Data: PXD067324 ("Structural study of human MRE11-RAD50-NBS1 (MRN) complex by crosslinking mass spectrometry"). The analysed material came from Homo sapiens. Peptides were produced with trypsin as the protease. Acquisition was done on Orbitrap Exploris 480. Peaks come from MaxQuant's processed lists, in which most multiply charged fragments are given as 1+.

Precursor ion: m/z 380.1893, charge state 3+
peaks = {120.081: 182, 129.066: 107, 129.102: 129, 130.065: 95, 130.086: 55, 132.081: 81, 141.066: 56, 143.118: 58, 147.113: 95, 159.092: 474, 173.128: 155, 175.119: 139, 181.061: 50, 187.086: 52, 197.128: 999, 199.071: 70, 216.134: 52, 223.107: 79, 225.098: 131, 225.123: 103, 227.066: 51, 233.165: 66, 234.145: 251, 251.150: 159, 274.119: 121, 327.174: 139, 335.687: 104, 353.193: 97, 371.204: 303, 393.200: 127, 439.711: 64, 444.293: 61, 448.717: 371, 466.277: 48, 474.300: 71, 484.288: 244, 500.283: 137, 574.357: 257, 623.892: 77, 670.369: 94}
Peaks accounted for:
129.10: y1-H2O
130.09: y1-NH3
147.11: y1
159.09: Imm-W
197.13: a2
216.13: y2-H2O
225.10: internal HS
225.12: b2
234.15: y2
251.15: internal LH
327.17: y5-NH3++
335.69: y5++
353.19: y3-H2O
371.20: y3
393.20: y6++
448.72: y7-H2O++
466.28: y4-H2O
484.29: y4
670.37: y5
Possible peptides:
1. [-17.0265]-QLEDWLHSK, 0.99
PTMs: cyclisation to pyroglutamate on the N-terminus
Chemical formula: C52H75N13O16
Precursor error: +0.5 ppm
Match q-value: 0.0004
Protein match: DNA repair protein RAD50 (RAD50, Q92878)